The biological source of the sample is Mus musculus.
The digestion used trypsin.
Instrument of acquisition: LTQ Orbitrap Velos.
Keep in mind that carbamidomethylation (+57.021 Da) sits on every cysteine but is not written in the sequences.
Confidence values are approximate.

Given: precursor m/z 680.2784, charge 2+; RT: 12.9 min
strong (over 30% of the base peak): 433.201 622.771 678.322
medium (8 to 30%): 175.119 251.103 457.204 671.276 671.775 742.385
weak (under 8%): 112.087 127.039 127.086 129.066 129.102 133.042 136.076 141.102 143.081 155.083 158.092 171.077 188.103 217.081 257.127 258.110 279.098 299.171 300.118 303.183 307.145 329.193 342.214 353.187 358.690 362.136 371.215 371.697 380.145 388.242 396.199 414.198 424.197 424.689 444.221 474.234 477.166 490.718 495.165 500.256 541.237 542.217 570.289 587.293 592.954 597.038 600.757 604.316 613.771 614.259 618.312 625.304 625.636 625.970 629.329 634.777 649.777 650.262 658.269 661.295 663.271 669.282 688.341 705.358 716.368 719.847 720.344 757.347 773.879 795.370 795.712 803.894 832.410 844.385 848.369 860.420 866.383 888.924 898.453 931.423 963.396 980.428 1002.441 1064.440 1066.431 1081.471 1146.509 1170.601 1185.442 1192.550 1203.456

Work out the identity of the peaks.
112.087  imm R-NH3
133.042  imm C(cam)
136.076  imm Y
158.092  y(1)-NH3
175.119  y(1)
217.081  internal-TD
251.103  a(2)
279.098  b(2)
353.187  y(6)^2
362.136  b(3)-H2O
371.215  y(3)-NH3
380.145  b(3)
388.242  y(3)
424.197  y(7)-H2O^2
424.689  y(7)-NH3^2
433.201  y(7)^2
477.166  b(4)-H2O
490.718  y(8)^2
500.256  y(4)-NH3
541.237  y(9)^2
587.293  y(5)-NH3
604.316  y(5)
613.771  y(10)-H2O^2
614.259  y(10)-NH3^2
622.771  y(10)^2
671.276  p-H2O^2
671.775  p-NH3^2
688.341  y(6)-NH3
705.358  y(6)
848.369  y(7)-NH3
963.396  y(8)-NH3
980.428  y(8)
1064.440  y(9)-NH3
1081.471  y(9)
1185.442  b(10)

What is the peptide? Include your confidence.
* N[+0.9840]YTDCTSEGRR: very strong